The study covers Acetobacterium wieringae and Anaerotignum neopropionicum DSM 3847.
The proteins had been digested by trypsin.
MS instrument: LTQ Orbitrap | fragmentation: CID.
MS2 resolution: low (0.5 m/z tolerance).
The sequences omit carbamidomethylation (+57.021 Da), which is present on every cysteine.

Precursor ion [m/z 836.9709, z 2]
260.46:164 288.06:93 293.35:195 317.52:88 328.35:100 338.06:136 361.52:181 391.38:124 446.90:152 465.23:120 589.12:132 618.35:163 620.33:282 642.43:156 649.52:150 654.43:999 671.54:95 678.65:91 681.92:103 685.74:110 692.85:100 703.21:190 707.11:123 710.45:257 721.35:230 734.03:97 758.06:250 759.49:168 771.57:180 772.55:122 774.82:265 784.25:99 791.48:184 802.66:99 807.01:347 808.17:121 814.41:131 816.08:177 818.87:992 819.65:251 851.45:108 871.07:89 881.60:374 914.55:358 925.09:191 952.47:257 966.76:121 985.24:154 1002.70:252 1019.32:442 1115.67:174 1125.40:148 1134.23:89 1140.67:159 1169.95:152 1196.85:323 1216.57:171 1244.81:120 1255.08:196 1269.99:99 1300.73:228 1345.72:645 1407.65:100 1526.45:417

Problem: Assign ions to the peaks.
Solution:
- 328.35: b3+
- 654.43: y6+
- 703.21: b6-H2O+
- 721.35: b6+
- 881.60: y8+
- 952.47: y9+
- 1019.32: b9+
- 1115.67: y10+
- 1216.57: y11+
- 1300.73: b12+
- 1345.72: y12+

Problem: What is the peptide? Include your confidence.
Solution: NNVETYANIPAIILK - 99%

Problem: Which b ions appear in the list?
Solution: b3, b6, b9 and b12.

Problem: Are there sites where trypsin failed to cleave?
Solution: Missed cleavages: none.